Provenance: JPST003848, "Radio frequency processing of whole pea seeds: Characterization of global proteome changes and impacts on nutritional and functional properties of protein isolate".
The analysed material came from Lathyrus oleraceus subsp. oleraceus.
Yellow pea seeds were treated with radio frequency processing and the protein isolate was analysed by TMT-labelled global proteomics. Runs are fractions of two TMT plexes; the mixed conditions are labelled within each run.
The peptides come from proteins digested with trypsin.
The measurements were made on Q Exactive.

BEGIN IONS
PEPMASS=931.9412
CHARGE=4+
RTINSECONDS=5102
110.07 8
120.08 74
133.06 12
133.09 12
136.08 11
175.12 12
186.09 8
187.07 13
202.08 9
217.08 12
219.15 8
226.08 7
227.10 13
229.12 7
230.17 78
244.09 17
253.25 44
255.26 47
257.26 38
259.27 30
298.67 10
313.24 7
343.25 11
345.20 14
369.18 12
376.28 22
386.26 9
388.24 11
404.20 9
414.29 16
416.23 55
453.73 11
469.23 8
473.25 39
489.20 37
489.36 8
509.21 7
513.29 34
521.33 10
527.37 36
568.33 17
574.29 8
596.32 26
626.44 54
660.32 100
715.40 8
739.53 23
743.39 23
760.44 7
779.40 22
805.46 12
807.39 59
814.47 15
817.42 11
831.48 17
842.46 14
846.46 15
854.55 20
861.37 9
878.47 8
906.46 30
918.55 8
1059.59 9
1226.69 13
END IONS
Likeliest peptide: [+229.1629]-DAPM[+15.9949]FVVGVNENEYK[+229.1629]PEFDIISNASC[+45.9877]TTN (confidence 85%)
Precursor neutral mass: 3723.736 Da
Identified fragments: 120.08 = imm F; 133.06 = y1; 136.08 = imm Y; 217.08 = y2-NH3; 230.17 = whole tag; 345.20 = b1; 388.24 = a2; 416.23 = b2; 489.20 = internal PEFD; 513.29 = b3; 596.32 = b4-CH4SO; 660.32 = b4; 743.39 = b5-CH4SO; 779.40 = a5; 807.39 = b5; 842.46 = b6-CH4SO; 878.47 = a6; 906.46 = b6